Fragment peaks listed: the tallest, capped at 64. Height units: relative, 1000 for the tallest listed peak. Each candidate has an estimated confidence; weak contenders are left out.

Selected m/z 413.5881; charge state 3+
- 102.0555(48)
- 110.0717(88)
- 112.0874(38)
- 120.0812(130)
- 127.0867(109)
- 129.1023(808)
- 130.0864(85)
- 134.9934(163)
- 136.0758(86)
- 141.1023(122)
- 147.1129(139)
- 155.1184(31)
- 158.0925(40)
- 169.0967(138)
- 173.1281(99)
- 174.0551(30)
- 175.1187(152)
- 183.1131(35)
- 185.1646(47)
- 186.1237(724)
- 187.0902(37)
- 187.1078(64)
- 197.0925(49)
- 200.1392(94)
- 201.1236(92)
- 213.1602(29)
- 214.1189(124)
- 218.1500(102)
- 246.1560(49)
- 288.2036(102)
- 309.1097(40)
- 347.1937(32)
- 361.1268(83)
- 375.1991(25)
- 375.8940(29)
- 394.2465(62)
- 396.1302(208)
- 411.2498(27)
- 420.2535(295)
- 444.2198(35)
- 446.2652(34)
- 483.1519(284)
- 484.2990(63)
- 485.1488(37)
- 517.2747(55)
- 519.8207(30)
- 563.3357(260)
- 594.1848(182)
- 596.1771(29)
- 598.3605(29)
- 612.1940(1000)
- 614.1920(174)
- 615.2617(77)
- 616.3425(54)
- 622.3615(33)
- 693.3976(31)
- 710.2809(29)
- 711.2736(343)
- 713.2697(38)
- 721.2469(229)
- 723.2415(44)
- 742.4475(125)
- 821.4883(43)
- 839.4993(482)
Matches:
* LSAKPPAKVEAK - near certain
PTMs: none
Error: +2.5 ppm
Share of listed intensity explained: 36%
Source protein: Non-histone chromosomal protein HMG-14 (HMGN1, P05114)
Residues: 24-35
Precursor neutral mass: 1237.742 Da
Peak identities: 147.11 [y1 +K], 218.15 [y2 +A], 347.19 [y3 +E], 446.27 [y4 +V], 742.45 [y7 +PAK], 839.50 [y8 +P], 420.25 [y8^2+], 484.30 [y9^2+ +K], 519.82 [y10^2+ +A], 563.34 [y11^2+ +S], 375.89 [y11^3+], 201.12 [b2 +LS], 129.10 [y1-H2O], 130.09 [y1-NH3], 200.14 [y2-H2O], 821.49 [y8-H2O], 411.25 [y8-H2O^2+], 183.11 [b2-H2O], 173.13 [a2], 394.25 [internal-AKPP], 102.06 [imm. E]

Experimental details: The material is from Homo sapiens. Sample details: strain: HCC1143; material: cells; extract: HLA class I bound peptides (immunoprecipitation); method: Q Exactive. The data were collected using HCD fragmentation.